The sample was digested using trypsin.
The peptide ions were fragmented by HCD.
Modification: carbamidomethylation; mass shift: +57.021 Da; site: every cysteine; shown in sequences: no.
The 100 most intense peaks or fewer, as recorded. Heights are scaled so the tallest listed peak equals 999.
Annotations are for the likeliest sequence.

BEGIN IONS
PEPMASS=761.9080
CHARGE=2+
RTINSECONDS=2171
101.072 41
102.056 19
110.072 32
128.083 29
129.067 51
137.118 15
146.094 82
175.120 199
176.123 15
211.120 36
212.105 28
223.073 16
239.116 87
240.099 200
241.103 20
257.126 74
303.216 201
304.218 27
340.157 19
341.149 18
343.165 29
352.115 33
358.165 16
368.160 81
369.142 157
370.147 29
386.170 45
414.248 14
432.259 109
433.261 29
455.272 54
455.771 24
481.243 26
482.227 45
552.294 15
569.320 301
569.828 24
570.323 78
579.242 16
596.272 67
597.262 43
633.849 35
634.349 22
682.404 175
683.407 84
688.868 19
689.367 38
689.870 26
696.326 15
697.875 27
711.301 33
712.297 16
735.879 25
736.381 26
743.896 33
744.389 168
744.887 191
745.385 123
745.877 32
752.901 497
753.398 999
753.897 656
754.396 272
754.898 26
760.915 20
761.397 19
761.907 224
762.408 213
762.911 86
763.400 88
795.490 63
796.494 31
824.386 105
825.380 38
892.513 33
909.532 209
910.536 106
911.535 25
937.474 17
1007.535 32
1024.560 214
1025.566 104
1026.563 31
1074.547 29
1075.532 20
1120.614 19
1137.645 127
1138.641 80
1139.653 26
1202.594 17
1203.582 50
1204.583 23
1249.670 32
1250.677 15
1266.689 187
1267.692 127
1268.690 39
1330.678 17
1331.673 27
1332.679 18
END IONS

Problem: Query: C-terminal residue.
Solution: R = arginine.

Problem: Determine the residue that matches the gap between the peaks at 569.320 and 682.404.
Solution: Gap: 113.084 | Match: leucine or isoleucine (L/I) | Residue mass: 113.084

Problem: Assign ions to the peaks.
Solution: 175.120 [y1]; 303.216 [y2]; 432.259 [y3]; 569.320 [y4]; 682.404 [y5]; 795.490 [y6]; 909.532 [y7]; 455.272 [y7 2+]; 1024.560 [y8]; 1137.645 [y9]; 1266.689 [y10]; 633.849 [y10 2+]; 697.875 [y11 2+]; 257.126 [b2]; 386.170 [b3]; 414.248 [y3-H2O]; 552.294 [y4-NH3]; 892.513 [y7-NH3]; 1007.535 [y8-NH3]; 1120.614 [y9-NH3]; 1249.670 [y10-NH3]; 688.868 [y11-H2O 2+]; 689.367 [y11-NH3 2+]; 239.116 [b2-H2O]; 240.099 [b2-NH3]; 368.160 [b3-H2O]; 369.142 [b3-NH3]; 481.243 [b4-H2O]; 482.227 [b4-NH3]; 596.272 [b5-H2O]; 711.301 [b6-NH3]; 824.386 [b7-NH3]; 937.474 [b8-NH3]; 1202.594 [b10-H2O]; 1203.582 [b10-NH3]; 1330.678 [b11-H2O]; 1331.673 [b11-NH3]; 101.072 [a1]; 752.901 [precursor-H2O 2+]; 753.398 [precursor-NH3 2+]; 761.907 [precursor 2+]; 343.165 [internal LDN]; 358.165 [internal ELD]; 102.056 [E immonium]; 110.072 [H immonium]; 176.123 [y1 isotope]; 241.103 [b2-NH3 isotope]; 304.218 [y2 isotope]; 370.147 [b3-NH3 isotope]; 433.261 [y3 isotope]; 455.771 [y7 2+ isotope]; 570.323 [y4 isotope]; 634.349 [y10 2+ isotope]; 683.407 [y5 isotope]; 689.870 [y11-NH3 2+ isotope]; 753.897 [precursor-NH3 2+ isotope]; 754.396 [precursor-NH3 2+ 2nd isotope]; 754.898 [precursor-NH3 2+ 3rd isotope]; 762.408 [precursor 2+ isotope]; 762.911 [precursor 2+ 2nd isotope]; 796.494 [y6 isotope]; 910.536 [y7 isotope]; 911.535 [y7 2nd isotope]; 1025.566 [y8 isotope]; 1026.563 [y8 2nd isotope]; 1138.641 [y9 isotope]; 1139.653 [y9 2nd isotope]; 1204.583 [b10-NH3 isotope]; 1250.677 [y10-NH3 isotope]; 1267.692 [y10 isotope]; 1268.690 [y10 2nd isotope]; 1332.679 [b11-NH3 isotope]

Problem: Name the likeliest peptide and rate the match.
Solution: QQELDNLLHEKR
P(correct): 99%
Runners-up: none in contention

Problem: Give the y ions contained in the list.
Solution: y1, y2, y3, y4, y5, y6, y7, y8, y9, y10 and y11.

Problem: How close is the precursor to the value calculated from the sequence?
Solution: The error is +7.5 ppm relative to the theoretical m/z of 761.9023.

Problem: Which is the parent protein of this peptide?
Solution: Transducin beta-like protein 3 (TBL3, Q12788), residues 654 to 665.

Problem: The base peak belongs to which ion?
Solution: The peak at m/z 753.398 is the ion precursor-NH3 2+, which here means the whole peptide after loss of ammonia.